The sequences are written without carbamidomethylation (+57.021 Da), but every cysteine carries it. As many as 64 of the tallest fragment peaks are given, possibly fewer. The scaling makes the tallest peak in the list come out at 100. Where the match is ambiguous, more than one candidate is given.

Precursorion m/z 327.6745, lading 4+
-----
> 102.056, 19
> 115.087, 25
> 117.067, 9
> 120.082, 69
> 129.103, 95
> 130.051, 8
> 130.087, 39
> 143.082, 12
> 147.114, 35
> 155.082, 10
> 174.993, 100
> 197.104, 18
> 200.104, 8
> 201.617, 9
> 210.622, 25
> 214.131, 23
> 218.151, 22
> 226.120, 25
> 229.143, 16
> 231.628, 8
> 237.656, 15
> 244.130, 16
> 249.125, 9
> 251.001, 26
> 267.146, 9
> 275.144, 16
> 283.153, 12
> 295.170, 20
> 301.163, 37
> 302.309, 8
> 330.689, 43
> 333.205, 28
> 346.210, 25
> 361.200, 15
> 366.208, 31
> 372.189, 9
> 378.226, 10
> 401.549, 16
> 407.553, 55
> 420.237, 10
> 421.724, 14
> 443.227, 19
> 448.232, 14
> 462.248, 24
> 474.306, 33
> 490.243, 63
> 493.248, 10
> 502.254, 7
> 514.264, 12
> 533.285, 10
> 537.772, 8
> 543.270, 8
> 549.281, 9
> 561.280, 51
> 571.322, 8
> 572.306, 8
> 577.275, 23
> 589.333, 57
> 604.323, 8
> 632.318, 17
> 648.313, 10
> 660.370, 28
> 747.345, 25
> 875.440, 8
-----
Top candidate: SGRFEAADKQAK 0.99
Formula: C55H90N18O19
Error: +4.5 ppm
Bonds covered: 10 of 11
Protein match: Protein-arginine deiminase (PADI6, A0AAA9TGP5)
Position in protein: 127-138
Measured neutral mass: 1306.669 Da
Peak labels:
102.056	immonium E
115.087	internal AA-CO
117.067	a2+
120.082	immonium F
129.103	y1-H2O+
130.087	y1-NH3+
143.082	internal AA
147.114	y1+
200.104	internal QA
214.131	internal GR
218.151	y2+
229.143	y4-NH3++
237.656	y4++
244.130	internal DK
283.153	b3-H2O+
295.170	y5++
301.163	b3+
330.689	y6++
346.210	y3+
361.200	internal GRF
366.208	y7++
372.189	internal DKQ
407.553	y11+++
420.237	a4+
421.724	y8-H2O++
443.227	internal ADKQ
448.232	b4+
474.306	y4+
490.243	internal GRFE
549.281	a5+
571.322	y5-H2O+
572.306	y5-NH3+
577.275	b5+
589.333	y5+
648.313	b6+
660.370	y6+

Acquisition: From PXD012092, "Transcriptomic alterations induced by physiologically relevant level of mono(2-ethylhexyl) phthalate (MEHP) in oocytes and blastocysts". The sample under study is from Bos taurus. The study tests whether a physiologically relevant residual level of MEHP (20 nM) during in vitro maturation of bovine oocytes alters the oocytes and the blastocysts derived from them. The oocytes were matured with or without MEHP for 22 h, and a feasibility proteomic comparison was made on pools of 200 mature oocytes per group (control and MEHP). Sample details: material: in vitro matured oocytes (pool of 200). The protease here was trypsin. These spectra were measured on Q Exactive.